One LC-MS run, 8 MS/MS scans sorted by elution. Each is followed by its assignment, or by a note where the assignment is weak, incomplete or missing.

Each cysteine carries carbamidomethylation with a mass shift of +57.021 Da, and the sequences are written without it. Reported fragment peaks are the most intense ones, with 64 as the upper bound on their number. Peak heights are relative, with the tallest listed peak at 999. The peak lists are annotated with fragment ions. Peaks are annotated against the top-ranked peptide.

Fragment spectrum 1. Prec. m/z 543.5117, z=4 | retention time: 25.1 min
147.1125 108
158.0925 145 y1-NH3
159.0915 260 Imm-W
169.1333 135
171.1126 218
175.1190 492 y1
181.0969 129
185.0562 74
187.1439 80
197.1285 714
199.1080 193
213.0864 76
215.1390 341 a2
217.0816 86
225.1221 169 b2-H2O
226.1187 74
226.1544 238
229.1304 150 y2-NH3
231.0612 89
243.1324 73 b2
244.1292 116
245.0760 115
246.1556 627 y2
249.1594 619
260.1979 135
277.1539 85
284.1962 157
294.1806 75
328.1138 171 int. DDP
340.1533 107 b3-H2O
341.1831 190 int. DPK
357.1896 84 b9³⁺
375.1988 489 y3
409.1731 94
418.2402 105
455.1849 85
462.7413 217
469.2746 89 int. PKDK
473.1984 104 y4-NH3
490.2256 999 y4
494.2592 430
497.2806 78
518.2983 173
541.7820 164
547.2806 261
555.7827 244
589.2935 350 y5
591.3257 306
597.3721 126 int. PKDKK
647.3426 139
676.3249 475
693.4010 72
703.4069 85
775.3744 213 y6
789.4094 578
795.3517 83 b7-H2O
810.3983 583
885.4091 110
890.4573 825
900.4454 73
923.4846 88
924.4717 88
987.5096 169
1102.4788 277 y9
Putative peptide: EIDDPKDKKPDDWVDEAR
Probability correct: 90%
Formula: C93H143N25O35

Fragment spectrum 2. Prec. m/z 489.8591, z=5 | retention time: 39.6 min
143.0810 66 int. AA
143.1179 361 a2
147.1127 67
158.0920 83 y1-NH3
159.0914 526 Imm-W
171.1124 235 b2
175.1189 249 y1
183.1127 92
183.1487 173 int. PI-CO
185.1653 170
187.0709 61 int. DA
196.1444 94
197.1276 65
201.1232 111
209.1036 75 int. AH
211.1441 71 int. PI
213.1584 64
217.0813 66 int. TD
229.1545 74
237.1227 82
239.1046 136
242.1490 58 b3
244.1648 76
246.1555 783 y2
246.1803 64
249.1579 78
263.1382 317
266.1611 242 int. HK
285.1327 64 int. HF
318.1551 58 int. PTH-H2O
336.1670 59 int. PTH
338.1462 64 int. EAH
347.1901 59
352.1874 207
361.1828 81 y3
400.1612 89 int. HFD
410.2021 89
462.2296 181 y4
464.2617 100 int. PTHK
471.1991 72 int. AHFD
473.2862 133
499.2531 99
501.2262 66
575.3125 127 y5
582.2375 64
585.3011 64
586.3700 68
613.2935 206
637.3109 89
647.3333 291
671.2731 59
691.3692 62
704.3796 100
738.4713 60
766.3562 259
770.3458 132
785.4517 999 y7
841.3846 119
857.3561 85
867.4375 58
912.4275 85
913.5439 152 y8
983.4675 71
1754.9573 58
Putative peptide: VAAVEAHFDAWPTHKPIITDAR
Probability correct: 90%
Formula: C112H169N31O31

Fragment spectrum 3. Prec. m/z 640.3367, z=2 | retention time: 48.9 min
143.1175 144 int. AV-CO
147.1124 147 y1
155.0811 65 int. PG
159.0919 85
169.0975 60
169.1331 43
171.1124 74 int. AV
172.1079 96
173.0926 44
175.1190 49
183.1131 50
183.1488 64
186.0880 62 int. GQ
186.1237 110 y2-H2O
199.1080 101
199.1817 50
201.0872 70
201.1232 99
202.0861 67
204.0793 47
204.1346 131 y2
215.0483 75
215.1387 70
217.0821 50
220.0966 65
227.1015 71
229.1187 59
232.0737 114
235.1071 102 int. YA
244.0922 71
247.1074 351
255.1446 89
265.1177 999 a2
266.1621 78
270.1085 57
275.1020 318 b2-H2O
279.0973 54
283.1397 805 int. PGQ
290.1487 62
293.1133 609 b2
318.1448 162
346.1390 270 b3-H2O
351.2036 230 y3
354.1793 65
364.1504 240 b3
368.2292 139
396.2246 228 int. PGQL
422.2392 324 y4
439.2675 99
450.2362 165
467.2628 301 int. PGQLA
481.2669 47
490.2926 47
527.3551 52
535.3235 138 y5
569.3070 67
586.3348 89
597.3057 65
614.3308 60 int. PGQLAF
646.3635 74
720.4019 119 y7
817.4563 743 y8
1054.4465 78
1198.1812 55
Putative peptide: EYAVPGQLAFGK
Probability correct: 99%
Formula: C60H90N14O17

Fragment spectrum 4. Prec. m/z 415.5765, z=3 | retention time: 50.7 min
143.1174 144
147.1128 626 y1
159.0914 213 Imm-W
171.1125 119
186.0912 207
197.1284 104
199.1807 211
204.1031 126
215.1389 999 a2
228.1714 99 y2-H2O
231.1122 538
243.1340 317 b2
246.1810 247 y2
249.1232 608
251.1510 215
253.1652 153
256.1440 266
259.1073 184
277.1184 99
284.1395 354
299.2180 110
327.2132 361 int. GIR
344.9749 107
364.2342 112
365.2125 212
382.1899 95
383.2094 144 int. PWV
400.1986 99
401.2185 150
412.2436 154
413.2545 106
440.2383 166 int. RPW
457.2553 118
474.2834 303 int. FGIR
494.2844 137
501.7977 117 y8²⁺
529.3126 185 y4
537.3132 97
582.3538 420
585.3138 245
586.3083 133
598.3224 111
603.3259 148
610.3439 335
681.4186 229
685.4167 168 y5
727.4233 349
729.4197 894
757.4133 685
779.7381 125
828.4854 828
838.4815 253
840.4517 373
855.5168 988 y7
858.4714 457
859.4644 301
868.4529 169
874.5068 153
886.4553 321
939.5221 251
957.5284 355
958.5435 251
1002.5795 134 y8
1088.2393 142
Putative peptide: LEFGIRPWVK
Probability correct: 99%
Formula: C61H93N15O13

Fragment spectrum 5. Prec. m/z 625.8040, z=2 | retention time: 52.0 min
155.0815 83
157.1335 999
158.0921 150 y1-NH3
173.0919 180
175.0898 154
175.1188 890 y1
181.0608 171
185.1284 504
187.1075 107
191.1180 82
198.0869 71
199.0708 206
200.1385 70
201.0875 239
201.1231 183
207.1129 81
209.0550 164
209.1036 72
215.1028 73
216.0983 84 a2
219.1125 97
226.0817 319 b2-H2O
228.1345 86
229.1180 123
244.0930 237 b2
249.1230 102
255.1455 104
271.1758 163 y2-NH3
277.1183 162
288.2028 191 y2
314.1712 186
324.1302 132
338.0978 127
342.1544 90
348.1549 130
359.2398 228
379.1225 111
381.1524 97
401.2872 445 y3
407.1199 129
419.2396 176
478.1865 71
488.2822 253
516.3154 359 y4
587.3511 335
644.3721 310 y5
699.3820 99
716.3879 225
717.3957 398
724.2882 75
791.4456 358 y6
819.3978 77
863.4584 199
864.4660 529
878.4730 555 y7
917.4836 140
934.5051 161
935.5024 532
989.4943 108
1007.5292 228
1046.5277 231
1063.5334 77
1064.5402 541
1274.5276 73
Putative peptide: ENESFQDLLR
Probability correct: 99%
Formula: C53H83N15O20
Further peaks fit a co-eluting peptide: AIEAFEVEAIR, charge 2, m/z 624.34; its peaks: b2 185.1284, b3 314.1712, y3 359.2398, y4 488.2822, y5 587.3511, y7 863.4584, y8 934.5051

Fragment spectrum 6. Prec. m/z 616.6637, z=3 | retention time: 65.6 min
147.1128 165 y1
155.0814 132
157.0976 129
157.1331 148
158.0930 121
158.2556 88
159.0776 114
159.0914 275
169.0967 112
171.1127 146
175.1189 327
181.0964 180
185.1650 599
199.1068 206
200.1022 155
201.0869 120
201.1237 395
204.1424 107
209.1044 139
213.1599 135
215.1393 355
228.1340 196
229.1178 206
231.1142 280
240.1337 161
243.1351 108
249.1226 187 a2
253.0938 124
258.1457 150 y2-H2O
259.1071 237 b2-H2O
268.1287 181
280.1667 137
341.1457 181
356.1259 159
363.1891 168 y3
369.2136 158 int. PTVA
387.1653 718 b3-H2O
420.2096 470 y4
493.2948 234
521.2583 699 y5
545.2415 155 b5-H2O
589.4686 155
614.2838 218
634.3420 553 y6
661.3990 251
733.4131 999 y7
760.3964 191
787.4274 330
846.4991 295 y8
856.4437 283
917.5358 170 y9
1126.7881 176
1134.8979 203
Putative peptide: EFQASPTVAAIVLTGSEK
Probability correct: 90%
Formula: C82H134N20O28

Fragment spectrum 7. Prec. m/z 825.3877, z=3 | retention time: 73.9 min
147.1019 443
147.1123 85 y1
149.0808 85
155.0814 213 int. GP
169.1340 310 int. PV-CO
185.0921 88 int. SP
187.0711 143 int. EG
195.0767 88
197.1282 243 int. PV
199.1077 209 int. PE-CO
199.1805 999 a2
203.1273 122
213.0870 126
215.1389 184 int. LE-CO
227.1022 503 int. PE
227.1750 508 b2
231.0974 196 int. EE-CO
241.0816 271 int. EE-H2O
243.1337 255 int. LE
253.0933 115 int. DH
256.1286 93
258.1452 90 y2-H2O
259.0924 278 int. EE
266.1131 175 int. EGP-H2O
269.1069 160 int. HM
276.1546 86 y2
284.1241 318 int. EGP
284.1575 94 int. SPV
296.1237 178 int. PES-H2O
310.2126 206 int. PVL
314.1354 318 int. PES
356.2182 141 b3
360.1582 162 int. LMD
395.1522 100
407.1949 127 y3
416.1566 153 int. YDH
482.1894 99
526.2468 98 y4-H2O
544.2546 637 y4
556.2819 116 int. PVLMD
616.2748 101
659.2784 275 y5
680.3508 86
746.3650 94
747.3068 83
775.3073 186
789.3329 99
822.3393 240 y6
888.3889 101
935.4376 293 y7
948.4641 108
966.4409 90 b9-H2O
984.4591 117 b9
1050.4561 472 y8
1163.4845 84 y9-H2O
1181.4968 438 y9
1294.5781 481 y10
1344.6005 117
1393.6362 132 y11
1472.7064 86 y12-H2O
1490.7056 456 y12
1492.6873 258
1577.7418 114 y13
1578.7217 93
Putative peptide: LLEEEGPESPVLMDLYDHMEK
Probability correct: 99%
Formula: C108H168N24O38S2

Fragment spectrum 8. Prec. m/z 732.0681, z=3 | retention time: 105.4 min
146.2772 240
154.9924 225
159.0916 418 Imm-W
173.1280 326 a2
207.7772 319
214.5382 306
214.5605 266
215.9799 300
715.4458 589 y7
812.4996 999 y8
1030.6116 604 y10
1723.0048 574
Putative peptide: VTTFDTLWTVFAPGTLVVAR
Probability correct: 60%

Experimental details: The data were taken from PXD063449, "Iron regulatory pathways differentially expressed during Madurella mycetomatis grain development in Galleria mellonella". Sample species: Madurella mycetomatis. The sample: strain: MM55; material: mycelia; treatment: iron limitation; time: 7 days; medium: iron-deplete yeast nitrogen base with glucose and glutamine, pH 6.5; extract: SDS lysate, FASP tryptic digest. Proteins were digested with trypsin. Measured on Q Exactive (HCD).